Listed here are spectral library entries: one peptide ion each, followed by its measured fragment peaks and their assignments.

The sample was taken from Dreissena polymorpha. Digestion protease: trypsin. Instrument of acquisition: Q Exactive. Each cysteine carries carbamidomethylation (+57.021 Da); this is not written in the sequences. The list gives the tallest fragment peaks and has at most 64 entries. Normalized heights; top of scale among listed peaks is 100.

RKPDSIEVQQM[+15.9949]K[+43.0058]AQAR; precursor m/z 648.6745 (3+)
173.1282|10 "internal-SI-CO"
175.1189|42 "y1"
201.1235|15 "internal-SI"
213.5958|7
226.1184|12
246.1566|28 "y2"
249.0980|12
266.1242|16
285.2022|12 "b2"
326.2005|16
335.2054|51
374.2139|28 "y3"
399.7269|23
411.1603|17
413.7257|24 "b7++"
445.2509|66 "y4"
447.7486|10
480.2464|11
497.2819|28 "b4"
518.3077|9
527.2850|11 "b9++"
557.3045|31
566.3028|11 "b5-H2O"
573.3463|15
584.3104|11 "b5"
599.3291|22 "y5-NH3"
600.3151|18
613.0020|15
616.3506|26 "y5"
634.6722|10
656.3821|11
669.4083|21 "a6"
682.3641|15
695.3455|14
697.4011|19 "b6"
699.3862|19 "y6-CH4SO"
713.3567|18
739.3248|11
746.3632|15 "y6-NH3"
754.4238|17
763.3871|17 "y6"
784.4521|19
793.3890|11
798.4449|15 "a7"
809.4222|6 "b7-NH3"
810.4204|30
812.4217|13
826.4426|100 "b7"
848.4359|6
874.4213|11 "y7-NH3"
890.4383|22
891.4485|30 "y7"
897.5146|24 "a8"
912.4969|17
921.4514|12
925.5134|33 "b8"
938.4753|21
939.4932|10
955.5034|16 "y8-CH4SO"
976.4984|11
1002.4794|16 "y8-NH3"
1019.5018|13 "y8"
1025.5697|16 "a9"
1053.5780|24 "b9"
Reliability: high

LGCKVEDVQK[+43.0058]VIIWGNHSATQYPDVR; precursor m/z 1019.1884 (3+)
244.0927|5
271.1229|4
274.1873|100 "y2"
289.1325|13 "internal-CK"
303.1488|6 "a3"
331.1429|20 "b3"
346.1545|4 "internal-GCK"
459.2386|11 "b4"
486.2673|17 "y4"
530.3128|5 "a5"
540.2981|9 "b5-H2O"
558.3075|22 "b5"
592.2931|5 "b10-NH3++"
600.8064|9 "b10++"
649.3308|10 "y5"
672.8157|4 "y12++"
687.3512|9 "b6"
699.3728|4
757.3439|4 "y13-NH3++"
765.8572|12 "y13++"
777.3903|6 "y6"
802.3770|10 "b7"
822.3947|7 "y14++"
878.4372|12 "y7"
901.4456|12 "b8"
949.4745|17 "y8"
1004.8526|12
1013.5101|5 "p-NH3+++"
1013.8321|6
1029.5066|7 "b9"
1036.5072|29 "y9"
1043.5559|7
1046.5327|9
1069.5343|7 "y18-NH3++"
1086.5588|5
1087.5636|6
1157.6041|4
1173.5702|11 "y10"
1183.5878|4 "b10-NH3"
1185.5984|4
1228.1337|7
1240.4874|4
1241.5645|5
1256.6686|7
1257.5532|6
1258.5182|4
1277.6543|6
1282.6592|4
1287.6113|8 "y11"
1299.6770|5 "b11"
1327.6068|4 "y12-NH3"
1344.6312|36 "y12"
1369.7577|6
1370.1938|5
1370.6919|12
1371.6176|4
1482.8387|6
1483.7991|4
1513.6967|4 "y13-NH3"
1530.7115|39 "y13"
1581.7129|5
1643.7899|19 "y14"
1756.8823|13 "y15"
1855.9595|4 "y16"
Reliability: high